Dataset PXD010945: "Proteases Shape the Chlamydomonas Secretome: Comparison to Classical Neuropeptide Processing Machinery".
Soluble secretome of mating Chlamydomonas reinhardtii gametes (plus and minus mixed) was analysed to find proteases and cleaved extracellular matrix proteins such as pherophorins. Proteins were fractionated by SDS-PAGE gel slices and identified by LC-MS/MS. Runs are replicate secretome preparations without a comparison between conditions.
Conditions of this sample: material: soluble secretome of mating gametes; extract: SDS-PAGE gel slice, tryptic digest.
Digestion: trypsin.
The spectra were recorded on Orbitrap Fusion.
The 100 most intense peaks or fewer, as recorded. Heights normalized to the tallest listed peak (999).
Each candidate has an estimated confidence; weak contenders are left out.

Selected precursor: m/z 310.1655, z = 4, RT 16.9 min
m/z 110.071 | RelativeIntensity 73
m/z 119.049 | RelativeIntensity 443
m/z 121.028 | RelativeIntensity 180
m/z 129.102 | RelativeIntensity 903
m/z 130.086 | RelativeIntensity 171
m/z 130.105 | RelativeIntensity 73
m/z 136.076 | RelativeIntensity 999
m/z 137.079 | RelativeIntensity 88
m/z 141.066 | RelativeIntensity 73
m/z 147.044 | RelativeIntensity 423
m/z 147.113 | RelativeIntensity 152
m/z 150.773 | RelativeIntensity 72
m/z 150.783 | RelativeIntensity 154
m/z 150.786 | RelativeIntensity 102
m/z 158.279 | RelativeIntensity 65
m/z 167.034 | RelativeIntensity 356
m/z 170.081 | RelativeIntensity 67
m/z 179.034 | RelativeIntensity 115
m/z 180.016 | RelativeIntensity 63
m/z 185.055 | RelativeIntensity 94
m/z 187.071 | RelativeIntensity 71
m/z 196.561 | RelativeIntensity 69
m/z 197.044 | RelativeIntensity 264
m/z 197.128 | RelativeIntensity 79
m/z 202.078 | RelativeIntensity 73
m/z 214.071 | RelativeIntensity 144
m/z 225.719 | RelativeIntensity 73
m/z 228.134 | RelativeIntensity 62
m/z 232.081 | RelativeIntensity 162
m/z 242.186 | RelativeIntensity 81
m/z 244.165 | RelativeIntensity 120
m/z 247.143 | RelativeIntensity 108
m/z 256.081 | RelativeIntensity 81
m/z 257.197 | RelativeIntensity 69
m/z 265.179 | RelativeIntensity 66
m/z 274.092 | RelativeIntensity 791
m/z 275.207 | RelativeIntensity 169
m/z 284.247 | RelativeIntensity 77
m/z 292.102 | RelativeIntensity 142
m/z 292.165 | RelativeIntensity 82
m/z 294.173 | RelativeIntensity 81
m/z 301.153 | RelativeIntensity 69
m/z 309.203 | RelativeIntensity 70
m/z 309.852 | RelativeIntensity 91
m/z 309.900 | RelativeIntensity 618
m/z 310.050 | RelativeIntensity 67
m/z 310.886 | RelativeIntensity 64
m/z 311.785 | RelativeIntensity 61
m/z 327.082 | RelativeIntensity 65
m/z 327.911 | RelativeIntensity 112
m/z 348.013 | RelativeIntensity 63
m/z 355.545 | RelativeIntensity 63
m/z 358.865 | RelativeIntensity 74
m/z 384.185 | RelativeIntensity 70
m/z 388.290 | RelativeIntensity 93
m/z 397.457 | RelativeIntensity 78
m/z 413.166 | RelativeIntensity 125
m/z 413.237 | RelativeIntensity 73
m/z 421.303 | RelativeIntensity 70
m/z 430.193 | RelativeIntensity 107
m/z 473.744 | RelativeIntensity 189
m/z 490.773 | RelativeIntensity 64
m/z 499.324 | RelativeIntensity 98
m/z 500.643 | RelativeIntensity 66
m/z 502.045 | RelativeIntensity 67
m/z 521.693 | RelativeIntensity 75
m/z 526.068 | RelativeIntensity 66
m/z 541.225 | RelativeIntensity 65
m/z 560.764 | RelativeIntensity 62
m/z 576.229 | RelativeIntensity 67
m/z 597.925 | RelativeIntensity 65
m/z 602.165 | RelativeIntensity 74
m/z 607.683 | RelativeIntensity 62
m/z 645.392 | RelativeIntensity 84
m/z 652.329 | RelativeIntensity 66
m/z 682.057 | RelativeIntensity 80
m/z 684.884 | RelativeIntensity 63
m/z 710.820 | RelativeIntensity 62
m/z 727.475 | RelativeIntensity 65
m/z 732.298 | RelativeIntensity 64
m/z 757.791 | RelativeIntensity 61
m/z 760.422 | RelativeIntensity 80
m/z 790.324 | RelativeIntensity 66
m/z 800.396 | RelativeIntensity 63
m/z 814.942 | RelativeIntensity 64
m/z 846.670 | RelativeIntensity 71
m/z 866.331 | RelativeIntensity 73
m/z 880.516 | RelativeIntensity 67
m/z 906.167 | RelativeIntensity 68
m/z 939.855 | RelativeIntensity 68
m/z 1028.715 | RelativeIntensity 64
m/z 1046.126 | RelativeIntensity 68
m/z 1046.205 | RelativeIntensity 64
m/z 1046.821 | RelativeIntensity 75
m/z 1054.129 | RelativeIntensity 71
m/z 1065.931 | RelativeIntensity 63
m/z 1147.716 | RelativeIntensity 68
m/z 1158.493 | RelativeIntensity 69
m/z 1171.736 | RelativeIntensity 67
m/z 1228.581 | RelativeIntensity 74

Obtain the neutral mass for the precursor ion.
Using (m/z − 1.00728) × 4, the mass is 1236.633 Da.

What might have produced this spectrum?
YKADDEQLKK 0.99

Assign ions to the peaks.
147.113 y1, 275.207 y2, 388.290 y3, 645.392 y5, 760.422 y6, 473.744 y8^2, 358.865 y9^3, 292.165 b2, 129.102 y1-18, 130.086 y1-17, 257.197 y2-18, 499.324 y4-17, 576.229 b5-17, 136.076 imm Y, 130.105 y1-18+i, 137.079 imm Y+i

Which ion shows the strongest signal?
m/z: 136.076 | Ion: imm Y | Description: the immonium ion of tyrosine

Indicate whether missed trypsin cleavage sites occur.
The peptide has 2, after K2 and K9.